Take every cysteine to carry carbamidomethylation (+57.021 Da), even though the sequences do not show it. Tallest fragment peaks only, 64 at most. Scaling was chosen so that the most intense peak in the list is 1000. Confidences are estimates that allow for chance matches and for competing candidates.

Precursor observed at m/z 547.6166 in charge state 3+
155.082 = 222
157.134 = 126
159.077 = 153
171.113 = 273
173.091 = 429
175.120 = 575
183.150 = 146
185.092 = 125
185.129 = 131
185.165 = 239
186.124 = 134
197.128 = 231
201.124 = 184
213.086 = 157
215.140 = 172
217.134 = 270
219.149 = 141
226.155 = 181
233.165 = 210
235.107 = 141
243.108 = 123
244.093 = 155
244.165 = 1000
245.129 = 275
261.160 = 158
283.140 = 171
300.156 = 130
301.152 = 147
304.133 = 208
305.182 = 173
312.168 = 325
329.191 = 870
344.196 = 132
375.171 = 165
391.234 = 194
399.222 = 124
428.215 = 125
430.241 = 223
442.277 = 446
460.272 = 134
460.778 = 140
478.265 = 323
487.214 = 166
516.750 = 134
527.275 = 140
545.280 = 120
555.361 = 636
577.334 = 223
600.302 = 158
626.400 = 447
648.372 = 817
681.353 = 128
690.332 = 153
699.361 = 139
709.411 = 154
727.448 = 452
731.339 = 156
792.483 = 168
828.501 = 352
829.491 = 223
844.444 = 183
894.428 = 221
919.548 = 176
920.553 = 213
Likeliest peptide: TAMALGADYVAVSFPK
ID confidence: 99%
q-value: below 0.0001
Protein's organism: Cupriavidus metallidurans
Observed mass: 1639.828 Da
Fragment matches: 155.082 b(2)-H2O, 173.091 b(2), 226.155 y(2)-H2O, 244.093 internal GAD, 244.165 y(2), 304.133 b(3), 375.171 b(4), 391.234 y(3), 478.265 y(4), 545.280 b(6), 577.334 y(5), 648.372 y(6), 731.339 b(8)
Probable second peptide in the scan: ATQADIVITTALIPGR (3+), giving 175.120 y(1), 301.152 b(3), 329.191 y(3), 442.277 y(4), 487.214 b(5), 555.361 y(5), 600.302 b(6), 626.400 y(6), 727.448 y(7)

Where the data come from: Sample organism: Cupriavidus metallidurans CH34. Recorded for this sample: medium: Tris-buffered mineral salt medium with sodium gluconate. Protease for the digest: trypsin. Data were collected with HCD fragmentation on Orbitrap Exploris 480.